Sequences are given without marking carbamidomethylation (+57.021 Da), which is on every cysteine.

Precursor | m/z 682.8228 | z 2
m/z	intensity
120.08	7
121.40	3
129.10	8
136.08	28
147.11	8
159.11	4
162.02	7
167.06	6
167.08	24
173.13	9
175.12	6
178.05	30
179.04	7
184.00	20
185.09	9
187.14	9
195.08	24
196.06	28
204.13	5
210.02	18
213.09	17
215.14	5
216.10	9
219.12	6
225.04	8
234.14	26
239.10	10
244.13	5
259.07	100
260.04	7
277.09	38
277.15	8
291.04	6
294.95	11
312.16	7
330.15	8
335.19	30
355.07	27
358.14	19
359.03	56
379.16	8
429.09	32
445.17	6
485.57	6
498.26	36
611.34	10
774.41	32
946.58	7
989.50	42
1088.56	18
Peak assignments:
| m/z | ion |
|---|---|
| 147.11 | y1 |
| 234.14 | y2 |
| 335.19 | y3 |
| 498.26 | y4 |
| 611.34 | y5 |
| 774.41 | y6 |
| 989.50 | y8 |
| 1088.56 | y9 |
| 277.09 | b2 |
| 129.10 | y1-H2O |
| 213.09 | b2-CH4SO |
| 259.07 | b2-H2O |
| 312.16 | b3-CH4SO |
| 358.14 | b3-H2O |
| 445.17 | b4-H2O |
| 216.10 | internal-SQ |
| 277.15 | internal-YL |
| 379.16 | internal-SQY |
| 136.08 | imm. Y |
Proposed peptide: EM(+15.99)VSQYLYTSK - 99%
Modifications: oxidation on M2; Molecular formula: C60H93N13O21S; Theoretical neutral mass: 1363.6330 Da; Bond coverage: 8 of 10; Observed mass: 1363.631 Da; Residues whose order the peaks leave open: E1-M2, S4-Q5

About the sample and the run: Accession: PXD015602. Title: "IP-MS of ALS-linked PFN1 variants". The biological material was derived from Homo sapiens. Proteins were digested with trypsin. The peptide ions were fragmented by HCD; the mass spectrometer was Q Exactive.